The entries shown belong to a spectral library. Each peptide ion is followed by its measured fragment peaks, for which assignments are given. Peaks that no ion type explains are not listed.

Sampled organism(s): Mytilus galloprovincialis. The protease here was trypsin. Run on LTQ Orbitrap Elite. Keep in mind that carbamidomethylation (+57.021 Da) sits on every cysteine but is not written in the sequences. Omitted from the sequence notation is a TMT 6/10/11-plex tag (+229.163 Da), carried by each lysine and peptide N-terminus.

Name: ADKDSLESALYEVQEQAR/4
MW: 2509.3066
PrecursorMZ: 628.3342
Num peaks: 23
102.055 19 imm E
136.076 100 imm Y
158.092 8 y1-NH3
175.119 21 y1
229.129 8 y2-NH3
230.114 5 int(QE-CO)
230.170 14 cleaved tag
246.156 10 y2
258.108 10 int(QE)
265.118 7 int(YE-CO)
293.113 14 int(YE)
374.214 11 y3
416.234 5 b2
503.257 45 y4
544.822 6 b6^2
613.304 10 y5-H2O
614.291 14 y5-NH3
631.314 91 y5
652.856 15 b8^2
730.384 90 y6
841.412 19 y7-H2O
859.424 82 y7
1022.489 73 y8
Estimated confidence: 0.99

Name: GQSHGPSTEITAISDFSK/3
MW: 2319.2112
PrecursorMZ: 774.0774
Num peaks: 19
110.071 31 imm H
120.081 7 imm F
230.170 86 cleaved tag
376.277 15 y1
415.251 12 b2
463.309 24 y2
502.281 35 b3
610.378 41 y3
611.349 15 a4
612.308 12 b10^2
621.335 8 b4-H2O
639.343 48 b4
696.362 56 b5
725.403 25 y4
812.436 100 y5
925.523 35 y6
996.555 29 y7
1097.599 22 y8
1210.691 12 y9
Estimated confidence: 0.99

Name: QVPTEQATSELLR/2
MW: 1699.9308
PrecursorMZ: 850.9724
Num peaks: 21
175.119 15 y1
230.170 22 cleaved tag
271.176 3 y2-NH3
328.150 4 int(PTE)
330.233 15 a1
358.229 55 b1
401.288 6 y3
429.303 9 a2
456.209 5 int(PTEQ)
457.297 20 b2
617.366 4 y5
756.442 3 a5
784.436 9 b5
912.494 4 b6
917.506 10 y8
1046.541 6 y9
1147.593 5 y10
1226.628 10 y11-H2O
1244.647 100 y11
1300.659 5 b10
1343.713 16 y12
Estimated confidence: 0.99